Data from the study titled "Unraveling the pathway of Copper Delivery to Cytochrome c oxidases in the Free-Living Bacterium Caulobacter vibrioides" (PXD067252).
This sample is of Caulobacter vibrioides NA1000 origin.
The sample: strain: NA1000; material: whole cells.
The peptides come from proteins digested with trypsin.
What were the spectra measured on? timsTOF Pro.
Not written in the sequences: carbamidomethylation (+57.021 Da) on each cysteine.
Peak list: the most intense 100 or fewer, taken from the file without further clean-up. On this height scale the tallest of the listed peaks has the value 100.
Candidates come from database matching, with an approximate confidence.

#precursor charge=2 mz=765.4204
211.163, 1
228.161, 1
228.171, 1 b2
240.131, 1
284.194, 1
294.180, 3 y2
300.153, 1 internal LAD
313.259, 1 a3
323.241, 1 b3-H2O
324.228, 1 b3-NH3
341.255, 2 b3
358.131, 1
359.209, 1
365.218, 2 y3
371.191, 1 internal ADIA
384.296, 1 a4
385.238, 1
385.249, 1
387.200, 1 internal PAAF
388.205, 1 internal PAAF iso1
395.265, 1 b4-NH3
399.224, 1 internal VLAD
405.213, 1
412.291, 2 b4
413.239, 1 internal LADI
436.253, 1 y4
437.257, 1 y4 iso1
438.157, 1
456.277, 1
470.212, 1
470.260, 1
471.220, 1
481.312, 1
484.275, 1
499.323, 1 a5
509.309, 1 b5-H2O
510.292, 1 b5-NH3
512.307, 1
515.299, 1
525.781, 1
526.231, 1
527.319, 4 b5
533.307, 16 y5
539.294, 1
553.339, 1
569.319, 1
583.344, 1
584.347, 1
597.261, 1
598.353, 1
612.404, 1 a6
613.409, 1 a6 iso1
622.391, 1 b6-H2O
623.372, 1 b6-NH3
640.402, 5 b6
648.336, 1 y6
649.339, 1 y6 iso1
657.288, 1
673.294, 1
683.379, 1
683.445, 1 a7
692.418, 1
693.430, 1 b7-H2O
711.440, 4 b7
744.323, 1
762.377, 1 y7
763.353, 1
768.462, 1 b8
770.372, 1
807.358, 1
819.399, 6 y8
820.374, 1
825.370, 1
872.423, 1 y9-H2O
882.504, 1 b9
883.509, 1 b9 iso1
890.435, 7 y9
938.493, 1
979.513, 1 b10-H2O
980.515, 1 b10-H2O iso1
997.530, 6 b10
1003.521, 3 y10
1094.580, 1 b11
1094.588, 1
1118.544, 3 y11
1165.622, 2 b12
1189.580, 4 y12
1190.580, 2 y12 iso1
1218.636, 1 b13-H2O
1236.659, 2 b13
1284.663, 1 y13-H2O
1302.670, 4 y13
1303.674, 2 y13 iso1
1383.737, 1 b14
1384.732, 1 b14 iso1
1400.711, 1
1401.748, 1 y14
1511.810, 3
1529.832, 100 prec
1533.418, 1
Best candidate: KVLADIAGNDPAAFK
Confidence: 0.99
Could also be: n/a
Calculated mass: 1528.8249 Da; Error: +0.9 ppm; Intensity explained: 93%; Bonds covered: 14 of 14; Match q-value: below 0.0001; Organism: Caulobacter vibrioides; Precursor neutral mass: 1528.826 Da